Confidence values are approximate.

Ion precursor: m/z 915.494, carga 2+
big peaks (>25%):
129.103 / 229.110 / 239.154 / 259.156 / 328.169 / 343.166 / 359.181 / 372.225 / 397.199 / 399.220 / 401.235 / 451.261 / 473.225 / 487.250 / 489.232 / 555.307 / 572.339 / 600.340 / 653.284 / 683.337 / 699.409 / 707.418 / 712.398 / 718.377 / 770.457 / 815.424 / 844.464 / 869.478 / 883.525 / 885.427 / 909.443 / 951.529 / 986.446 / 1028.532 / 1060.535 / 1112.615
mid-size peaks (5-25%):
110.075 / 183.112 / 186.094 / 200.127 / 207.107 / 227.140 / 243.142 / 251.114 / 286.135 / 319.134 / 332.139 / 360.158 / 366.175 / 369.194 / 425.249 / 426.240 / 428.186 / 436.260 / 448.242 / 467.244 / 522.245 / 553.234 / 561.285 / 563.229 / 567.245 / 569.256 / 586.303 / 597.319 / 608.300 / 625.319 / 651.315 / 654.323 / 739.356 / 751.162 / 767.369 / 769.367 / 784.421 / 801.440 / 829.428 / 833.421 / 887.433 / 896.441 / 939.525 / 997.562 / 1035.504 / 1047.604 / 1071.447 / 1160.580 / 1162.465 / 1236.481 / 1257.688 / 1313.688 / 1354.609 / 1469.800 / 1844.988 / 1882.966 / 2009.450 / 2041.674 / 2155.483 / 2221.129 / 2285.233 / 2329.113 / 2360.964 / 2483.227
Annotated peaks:
y6: 718.377
y7: 833.421
y9: 1060.535
b4: 372.225
b5: 487.250
b6: 600.340
b7: 699.409
b8: 770.457
b9: 883.525
b10: 997.562
b11: 1112.615
b14: 1469.800
y3-H2O: 343.166
b15-NH3^2+: 784.421
a6: 572.339
int DPF: 360.158
int DIVA: 399.220
Interpretation: SGKVDIVAINDPFIDLN
Assignment confidence: confident, 99%
Lower-ranked matches: none close
PTMs: none | Molecular formula: C82H132N20O27 | Monoisotopic mass: 1828.9571 Da | Bonds covered: 9 of 16 | Protein: Glyceraldehyde-3-phosphate dehydrogenase (GAPDH, P04406) | Protein positions: 25-41 | Organism: Homo sapiens | Residues whose order the peaks leave open: S1-V4, P12-I14, D15-N17

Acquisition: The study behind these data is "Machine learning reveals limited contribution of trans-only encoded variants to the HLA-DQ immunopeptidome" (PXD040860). This one is from Homo sapiens. The sample: run type: fraction series; strain: IHW09063; material: HLA-homozygous B lymphoblastoid cells; medium: RPMI with 15% fetal bovine serum and sodium pyruvate; extract: HLA-DQ-bound peptides (SPVL3 antibody affinity eluate); fraction: RP-HPLC fraction 25. No enzymatic digestion preceded the measurement of these peptides. The instrument was TripleTOF 5600.